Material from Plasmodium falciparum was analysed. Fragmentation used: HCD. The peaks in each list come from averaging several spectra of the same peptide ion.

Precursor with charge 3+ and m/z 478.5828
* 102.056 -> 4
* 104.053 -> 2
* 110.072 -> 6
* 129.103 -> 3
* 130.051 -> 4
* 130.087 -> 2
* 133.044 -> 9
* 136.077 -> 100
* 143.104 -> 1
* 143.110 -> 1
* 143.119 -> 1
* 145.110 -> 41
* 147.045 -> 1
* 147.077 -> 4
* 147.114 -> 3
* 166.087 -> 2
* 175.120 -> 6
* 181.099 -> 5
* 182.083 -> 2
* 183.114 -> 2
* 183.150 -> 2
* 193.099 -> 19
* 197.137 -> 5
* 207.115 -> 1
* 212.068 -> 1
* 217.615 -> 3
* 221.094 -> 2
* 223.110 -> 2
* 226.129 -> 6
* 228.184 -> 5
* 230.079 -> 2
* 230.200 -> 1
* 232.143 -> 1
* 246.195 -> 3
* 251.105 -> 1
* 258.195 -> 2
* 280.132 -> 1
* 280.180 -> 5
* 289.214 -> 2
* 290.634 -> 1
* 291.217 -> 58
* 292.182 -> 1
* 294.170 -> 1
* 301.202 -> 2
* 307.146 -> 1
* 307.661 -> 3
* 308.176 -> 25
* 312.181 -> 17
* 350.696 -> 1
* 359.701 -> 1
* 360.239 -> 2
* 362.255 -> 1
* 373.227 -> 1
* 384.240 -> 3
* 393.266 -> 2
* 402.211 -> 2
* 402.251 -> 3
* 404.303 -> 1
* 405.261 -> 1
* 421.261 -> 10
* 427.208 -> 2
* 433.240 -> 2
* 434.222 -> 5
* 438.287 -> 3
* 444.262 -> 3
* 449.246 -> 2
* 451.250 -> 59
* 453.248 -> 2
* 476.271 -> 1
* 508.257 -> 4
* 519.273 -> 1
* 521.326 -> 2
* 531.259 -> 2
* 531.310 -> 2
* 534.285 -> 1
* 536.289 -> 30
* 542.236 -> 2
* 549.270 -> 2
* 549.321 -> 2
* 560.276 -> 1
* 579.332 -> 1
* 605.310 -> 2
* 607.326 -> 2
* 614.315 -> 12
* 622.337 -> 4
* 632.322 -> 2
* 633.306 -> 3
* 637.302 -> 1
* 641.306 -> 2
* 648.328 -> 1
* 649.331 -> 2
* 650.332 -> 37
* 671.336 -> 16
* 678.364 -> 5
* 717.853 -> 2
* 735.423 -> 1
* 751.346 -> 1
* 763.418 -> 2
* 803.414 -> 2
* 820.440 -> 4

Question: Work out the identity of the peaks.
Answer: [(133.044, "immonium C(cam)"), (136.077, "immonium Y"), (145.110, "cleaved tag"), (193.099, "int(GY-CO)"), (217.615, "y2-NH3++"), (221.094, "int(GY)"), (226.129, "y2++"), (230.079, "int(DN)"), (280.180, "a1"), (291.217, "y1"), (307.661, "y3++"), (308.176, "b1"), (393.266, "a2"), (421.261, "b2"), (433.240, "y2-H2O"), (434.222, "y2-NH3"), (451.250, "y2"), (536.289, "b3"), (614.315, "y3"), (622.337, "a4"), (632.322, "b4-H2O"), (633.306, "b4-NH3"), (650.332, "b4"), (671.336, "y4"), (735.423, "a5"), (763.418, "b5"), (803.414, "b6-NH3"), (820.440, "b6")]

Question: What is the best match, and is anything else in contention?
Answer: {"[iTRAQ4plex]-YIDNLGYC[Carbamidomethyl]K[iTRAQ4plex]": 0.99}

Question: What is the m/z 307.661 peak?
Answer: The peak at m/z 307.661 comes from y3++, that is, the last 3 residues (YCK), charge 2+.

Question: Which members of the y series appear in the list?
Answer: y1, y2, y3 and y4.